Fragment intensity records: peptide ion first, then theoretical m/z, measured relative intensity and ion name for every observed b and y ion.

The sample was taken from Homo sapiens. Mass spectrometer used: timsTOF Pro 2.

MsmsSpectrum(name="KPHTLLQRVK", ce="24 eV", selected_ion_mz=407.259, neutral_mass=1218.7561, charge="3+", msms=[(487.7983, 100, "b8++"), (756.5090, 94, "y6"), (402.2823, 91, "y3"), (546.3378, 83, "y9++"), (378.7581, 77, "y6++"), (577.3456, 76, "b5"), (497.8115, 69, "y8++"), (857.5567, 62, "y7"), (537.3326, 55, "b9++"), (643.4250, 54, "y5"), (530.3409, 54, "y4"), (994.6156, 46, "y8"), (464.2616, 43, "b4")])

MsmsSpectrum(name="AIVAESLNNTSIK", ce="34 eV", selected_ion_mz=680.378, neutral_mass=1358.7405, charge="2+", msms=[(676.3624, 100, "y6"), (284.1969, 68, "b3"), (876.4785, 63, "y8"), (789.4465, 60, "y7"), (912.4785, 46, "b9"), (1076.5582, 46, "y10"), (1013.5262, 42, "b10"), (562.3195, 37, "y5"), (484.2766, 32, "b5"), (1175.6266, 32, "y11"), (1005.5211, 31, "y9"), (448.2766, 28, "y4"), (347.2289, 24, "y3"), (571.3086, 22, "b6"), (355.2340, 4, "b4")])

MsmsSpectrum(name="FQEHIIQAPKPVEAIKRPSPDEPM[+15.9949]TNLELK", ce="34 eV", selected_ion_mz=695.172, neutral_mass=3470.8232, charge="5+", msms=[(596.8273, 100, "b10++"), (542.2358, 58, "b4"), (481.2548, 53, "y8++"), (502.3235, 49, "y4"), (717.4141, 46, "y6"), (260.1969, 38, "y2"), (768.4039, 33, "b6"), (967.4996, 30, "b8"), (655.3198, 28, "b5"), (1191.6500, 26, "b21++"), (864.4495, 22, "y7"), (616.3665, 21, "y5"), (695.3320, 14, "y12++"), (896.4625, 12, "b7"), (961.5023, 4, "y8"), (1606.8241, 4, "b28++")])

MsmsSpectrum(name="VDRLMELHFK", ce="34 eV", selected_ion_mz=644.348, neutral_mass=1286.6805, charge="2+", msms=[(744.3709, 100, "b6"), (294.1812, 82, "y2"), (994.5139, 82, "b8"), (804.4073, 80, "y6"), (857.4550, 64, "b7"), (431.2401, 55, "y3"), (544.3242, 55, "y4"), (371.2037, 52, "b3"), (1141.5823, 9, "b9")])

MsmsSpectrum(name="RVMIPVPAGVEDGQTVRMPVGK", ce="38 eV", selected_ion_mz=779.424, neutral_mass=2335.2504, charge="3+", msms=[(696.4225, 100, "b6"), (400.2554, 91, "y4"), (658.8350, 75, "y12++"), (864.5124, 69, "b8"), (736.8799, 67, "y14++"), (536.8002, 65, "y10++"), (1020.6023, 63, "b10"), (903.4882, 59, "b17++"), (510.8048, 58, "b10++"), (500.3014, 55, "b4"), (921.5339, 53, "b9"), (820.9249, 51, "y16++"), (1095.5797, 51, "b21++"), (531.2960, 48, "y5"), (975.5275, 48, "y19++"), (387.2173, 43, "b3"), (687.3970, 42, "y6"), (1321.6932, 41, "b13"), (786.4655, 38, "y7"), (1187.6201, 37, "y11"), (1316.6627, 37, "y12"), (969.0084, 35, "b18++"), (887.5131, 29, "y8"), (1449.7518, 25, "b14"), (1067.0690, 21, "b20++"), (1149.6449, 19, "b11"), (1072.5931, 15, "y10"), (594.3137, 5, "y11++")])

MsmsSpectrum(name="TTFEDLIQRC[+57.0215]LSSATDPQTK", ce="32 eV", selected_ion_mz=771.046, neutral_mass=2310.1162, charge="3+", msms=[(732.8612, 100, "b12++"), (689.3464, 87, "y6"), (934.4476, 66, "y9"), (473.2718, 65, "y4"), (707.3246, 60, "b6"), (632.8032, 57, "b10++"), (981.4835, 50, "y17++"), (689.3452, 50, "b11++"), (847.4156, 45, "y8"), (760.3835, 42, "y7"), (588.2988, 40, "y5"), (682.3354, 40, "y12++"), (859.4487, 38, "y15++"), (1055.0177, 36, "y18++"), (552.7878, 35, "b9++"), (802.9067, 34, "y14++"), (776.3772, 33, "b13++"), (820.4087, 31, "b7"), (916.9622, 30, "y16++"), (479.2137, 29, "b4"), (594.2406, 25, "b5"), (811.8958, 25, "b14++"), (919.9331, 25, "b16++"), (350.1711, 24, "b3"), (862.4196, 23, "b15++"), (746.3646, 23, "y13++"), (948.4673, 21, "b8"), (1264.5990, 21, "b10"), (1105.5415, 20, "y19++"), (1207.5624, 15, "y11"), (1047.5317, 14, "y10"), (1104.5684, 13, "b9"), (1464.7151, 10, "b12"), (1377.6831, 9, "b11"), (1491.7220, 2, "y13")])

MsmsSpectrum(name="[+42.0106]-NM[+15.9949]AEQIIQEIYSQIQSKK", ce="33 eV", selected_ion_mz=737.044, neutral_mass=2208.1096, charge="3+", msms=[(953.5176, 100, "y16++"), (732.9065, 45, "y12++"), (745.3185, 37, "b6"), (547.8138, 32, "y9++"), (409.7402, 31, "y7++"), (490.2984, 30, "y4"), (375.1333, 26, "b3"), (853.4778, 26, "y14++"), (789.4485, 26, "y13++"), (676.3644, 25, "y11++"), (362.2398, 24, "y3"), (612.3351, 23, "y10++"), (1351.7216, 21, "y11"), (858.4026, 20, "b7"), (917.9991, 17, "y15++"), (1094.6205, 16, "y9"), (818.4730, 15, "y7"), (731.4410, 14, "y6"), (1115.5038, 13, "b9"), (603.3824, 10, "y5"), (981.5364, 10, "y8"), (1464.8057, 8, "y12"), (1223.6631, 2, "y10")])

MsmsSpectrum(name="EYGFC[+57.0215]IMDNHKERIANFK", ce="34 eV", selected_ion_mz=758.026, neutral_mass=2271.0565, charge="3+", msms=[(751.8802, 100, "y12++"), (888.4376, 90, "y14++"), (350.1347, 87, "b3"), (990.4825, 87, "y16++"), (628.8466, 68, "y10++"), (657.2337, 61, "b5"), (686.3600, 56, "y11++"), (808.4223, 55, "y13++"), (989.9485, 45, "b16++"), (497.2031, 40, "b4"), (1063.4828, 40, "b17++"), (961.9718, 36, "y15++"), (877.4890, 23, "y7"), (770.3178, 13, "b6")])

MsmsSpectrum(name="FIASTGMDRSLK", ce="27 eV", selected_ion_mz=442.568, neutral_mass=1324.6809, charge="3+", msms=[(533.2715, 100, "y10++"), (454.2369, 41, "y8++"), (497.7529, 38, "y9++"), (806.4189, 32, "y7"), (907.4666, 27, "y8"), (994.4986, 24, "y9"), (533.7529, 22, "b10++"), (375.2024, 20, "y6++"), (618.3569, 17, "y5"), (403.7131, 16, "y7++"), (347.2289, 13, "y3"), (589.8135, 12, "y11++"), (749.3975, 12, "y6"), (503.3300, 11, "y4"), (979.4666, 11, "b9"), (261.1598, 9, "b2"), (1065.5358, 8, "y10")])

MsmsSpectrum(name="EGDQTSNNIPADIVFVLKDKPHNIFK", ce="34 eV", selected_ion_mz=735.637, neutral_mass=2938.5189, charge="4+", msms=[(991.0671, 100, "y17++"), (846.3224, 28, "b8"), (669.8983, 27, "y11++"), (907.0222, 27, "y15++"), (743.4324, 26, "y12++"), (658.3671, 22, "y5"), (294.1812, 22, "y2"), (430.1569, 22, "b4"), (755.4199, 20, "y6"), (942.5407, 20, "y16++"), (849.5087, 19, "y14++"), (732.2795, 18, "b7"), (792.9667, 17, "y13++"), (1126.6367, 16, "y9"), (959.4065, 14, "b9"), (531.2045, 14, "b5"), (1104.6306, 13, "y19++"), (1584.9260, 12, "y13")])